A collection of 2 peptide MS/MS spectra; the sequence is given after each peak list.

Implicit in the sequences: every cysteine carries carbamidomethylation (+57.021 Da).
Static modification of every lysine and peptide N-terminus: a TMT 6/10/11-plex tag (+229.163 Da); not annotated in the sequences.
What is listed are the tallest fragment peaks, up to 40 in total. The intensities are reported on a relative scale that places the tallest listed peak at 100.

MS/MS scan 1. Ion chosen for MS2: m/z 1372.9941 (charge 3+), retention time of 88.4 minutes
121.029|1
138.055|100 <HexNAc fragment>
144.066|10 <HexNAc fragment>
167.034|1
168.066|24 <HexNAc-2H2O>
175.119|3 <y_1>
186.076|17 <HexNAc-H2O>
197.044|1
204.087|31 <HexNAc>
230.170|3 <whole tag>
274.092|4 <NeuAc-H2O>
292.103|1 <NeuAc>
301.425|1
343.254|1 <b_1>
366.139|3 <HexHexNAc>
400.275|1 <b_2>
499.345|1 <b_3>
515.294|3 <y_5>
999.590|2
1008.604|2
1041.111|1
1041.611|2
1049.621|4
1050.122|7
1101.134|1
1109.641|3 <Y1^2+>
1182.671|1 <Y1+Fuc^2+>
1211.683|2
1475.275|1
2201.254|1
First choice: LGVTN(+2100.76)ASLVLFRPGSVR selected as M+1, fairly high
Molecular formula: C169[13C]4H288N31[15N]O81; Monoisotopic mass: 4114.9505 Da

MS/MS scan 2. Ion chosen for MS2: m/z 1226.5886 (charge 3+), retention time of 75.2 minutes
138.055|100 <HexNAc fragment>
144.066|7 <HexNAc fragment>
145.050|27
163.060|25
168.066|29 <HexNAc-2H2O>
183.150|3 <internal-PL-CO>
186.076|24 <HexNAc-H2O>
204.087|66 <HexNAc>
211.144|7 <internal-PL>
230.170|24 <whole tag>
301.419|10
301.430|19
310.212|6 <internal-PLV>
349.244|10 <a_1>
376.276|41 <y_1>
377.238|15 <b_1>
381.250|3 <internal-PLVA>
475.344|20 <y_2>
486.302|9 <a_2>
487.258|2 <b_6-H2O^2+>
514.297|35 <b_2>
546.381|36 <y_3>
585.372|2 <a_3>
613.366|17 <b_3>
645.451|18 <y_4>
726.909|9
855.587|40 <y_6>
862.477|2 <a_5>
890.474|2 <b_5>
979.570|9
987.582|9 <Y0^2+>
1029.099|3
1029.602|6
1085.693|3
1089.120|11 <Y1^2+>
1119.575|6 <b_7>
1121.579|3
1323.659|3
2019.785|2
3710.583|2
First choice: FHVN(+1702.58)YTQPLVAVK selected as M+1, fairly high
Molecular formula: C152[13C]8H256N22[15N]2O72; Monoisotopic mass: 3675.7318 Da

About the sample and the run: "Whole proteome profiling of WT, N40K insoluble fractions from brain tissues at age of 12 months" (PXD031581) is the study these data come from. Sample species: Mus musculus. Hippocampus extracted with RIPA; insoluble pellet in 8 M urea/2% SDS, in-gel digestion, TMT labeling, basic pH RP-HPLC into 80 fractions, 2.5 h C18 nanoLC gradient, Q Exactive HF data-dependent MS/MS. Experimental condition: run type: fraction series; material: hippocampus; time: 12 months of age; extract: RIPA-insoluble fraction (8 M urea, 2% SDS); tmt mix: wild type and N40K transgenic; fraction: 25. The proteins were cleaved with trypsin. Instrument: Q Exactive HF, HCD.